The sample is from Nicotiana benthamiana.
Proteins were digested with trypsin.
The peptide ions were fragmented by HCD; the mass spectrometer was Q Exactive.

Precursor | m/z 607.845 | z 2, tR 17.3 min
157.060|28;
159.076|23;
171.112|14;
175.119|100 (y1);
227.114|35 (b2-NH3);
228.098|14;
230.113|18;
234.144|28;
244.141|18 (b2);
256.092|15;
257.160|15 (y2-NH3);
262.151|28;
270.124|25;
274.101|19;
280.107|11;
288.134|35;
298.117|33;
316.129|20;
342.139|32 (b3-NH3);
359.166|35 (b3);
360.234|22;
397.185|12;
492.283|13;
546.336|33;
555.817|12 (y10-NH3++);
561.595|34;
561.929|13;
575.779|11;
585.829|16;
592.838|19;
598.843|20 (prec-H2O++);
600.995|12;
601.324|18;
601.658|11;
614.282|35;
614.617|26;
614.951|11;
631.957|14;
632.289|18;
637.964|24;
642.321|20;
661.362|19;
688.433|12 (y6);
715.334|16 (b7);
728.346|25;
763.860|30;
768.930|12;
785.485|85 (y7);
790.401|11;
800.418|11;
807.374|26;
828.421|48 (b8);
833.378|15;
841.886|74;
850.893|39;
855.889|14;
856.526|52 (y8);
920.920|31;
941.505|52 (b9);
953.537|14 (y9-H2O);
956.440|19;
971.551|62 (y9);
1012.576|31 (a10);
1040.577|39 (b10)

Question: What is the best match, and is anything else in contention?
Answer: SRDAPTSLLVR (99%)

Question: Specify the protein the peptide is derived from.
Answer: Serine/arginine-rich SC35-like splicing factor SCL33 (LOC104227823, A0A1U7WII2, Nicotiana sylvestris), residues 32 to 42 (other genes whose proteins hold it: 2).